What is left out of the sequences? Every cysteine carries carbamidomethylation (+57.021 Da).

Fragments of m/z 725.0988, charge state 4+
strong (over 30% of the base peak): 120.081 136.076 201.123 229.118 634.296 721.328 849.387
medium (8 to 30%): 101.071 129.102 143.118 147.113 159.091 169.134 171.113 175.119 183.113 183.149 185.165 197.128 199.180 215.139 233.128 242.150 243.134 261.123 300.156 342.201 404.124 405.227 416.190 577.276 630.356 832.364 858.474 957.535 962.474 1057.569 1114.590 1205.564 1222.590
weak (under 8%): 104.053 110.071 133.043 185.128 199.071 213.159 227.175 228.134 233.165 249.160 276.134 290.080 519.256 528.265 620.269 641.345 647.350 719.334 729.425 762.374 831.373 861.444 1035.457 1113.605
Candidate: DILEGICENLFQKDPYLQSGGDMVR
Certainty: 0.99
Modifications: only the fixed ones | Formula: C125H197N33O42S2 | Theoretical neutral mass: 2896.3735 Da | Matched intensity: 74% | Bonds covered: 12 of 24 | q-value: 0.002
Annotation:
  101.071 imm. Q
  104.053 imm. M
  120.081 imm. F
  133.043 imm. C(cam)
  136.076 imm. Y
  143.118 internal GI-CO
  171.113 internal GI
  175.119 y1
  199.180 internal IL-CO
  201.123 a2
  215.139 internal LE-CO
  227.175 internal IL
  228.134 internal NL
  229.118 b2
  233.128 internal PY-CO
  242.150 internal LQ
  243.134 internal LE
  261.123 internal PY
  276.134 internal FQ
  290.080 internal CE
  300.156 internal LEG
  342.201 b3
  404.124 internal CEN
  405.227 y3
  416.190 y8-H2O 2+
  519.256 internal FQKD
  528.265 b5
  577.276 y5
  634.296 y6
  641.345 b6
  721.328 y7
  831.373 y8-H2O
  832.364 y8-NH3
  849.387 y8
  962.474 y9
  1205.564 y11-NH3
  1222.590 y11

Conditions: Recorded for this sample: organism: microbial mat metagenome (Epsilon- and Gammaproteobacteria); material: filamentous microbial biofilm; setting: shallow-water marine gas vent, about 3 m depth; extract: total protein, Laemmli buffer and urea, in-gel trypsin digest; method: label-free nanoLC-MS/MS, C18, Q Exactive HF, data-dependent acquisition. The peptides result from digestion with trypsin.